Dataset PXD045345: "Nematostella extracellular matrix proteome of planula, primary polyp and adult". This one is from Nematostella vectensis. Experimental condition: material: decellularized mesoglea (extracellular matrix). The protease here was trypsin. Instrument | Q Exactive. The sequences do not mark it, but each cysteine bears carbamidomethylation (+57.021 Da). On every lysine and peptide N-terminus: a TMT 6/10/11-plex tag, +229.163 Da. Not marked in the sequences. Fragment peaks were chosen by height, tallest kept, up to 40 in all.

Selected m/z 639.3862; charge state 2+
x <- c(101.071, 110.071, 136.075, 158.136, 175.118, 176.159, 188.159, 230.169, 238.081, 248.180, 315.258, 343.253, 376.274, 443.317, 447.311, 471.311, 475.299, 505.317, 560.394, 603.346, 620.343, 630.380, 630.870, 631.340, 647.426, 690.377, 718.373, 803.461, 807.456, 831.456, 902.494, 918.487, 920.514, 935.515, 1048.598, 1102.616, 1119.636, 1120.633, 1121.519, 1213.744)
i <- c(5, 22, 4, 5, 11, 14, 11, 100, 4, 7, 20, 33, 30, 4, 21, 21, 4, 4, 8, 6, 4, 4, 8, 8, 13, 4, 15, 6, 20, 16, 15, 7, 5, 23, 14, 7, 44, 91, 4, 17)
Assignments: [(376.27, "y1 +K"), (447.31, "y2 +A"), (560.39, "y3 +L"), (647.43, "y4 +S"), (807.46, "y5 +C"), (935.52, "y6 +Q"), (343.25, "b1 +L"), (471.31, "b2 +Q"), (631.34, "b3 +C"), (718.37, "b4 +S"), (831.46, "b5 +L"), (902.49, "b6 +A"), (918.49, "y6-NH3"), (315.26, "a1"), (443.32, "a2"), (603.35, "a3"), (690.38, "a4"), (803.46, "a5"), (630.38, "precursor-H2O++"), (630.87, "precursor-NH3++"), (101.07, "imm(Q)"), (230.17, "tag ion")]
Call: LQCSLAK
Reliability: near certain
Precursor error: -0.0 ppm; Intensity explained: 59%; Bonds covered: 6 of 6; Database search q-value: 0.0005; Protein match: Nostrin (NEMVEDRAFT_v1g163904, A7RXM7); Location: 368-374; Taxon: Nematostella vectensis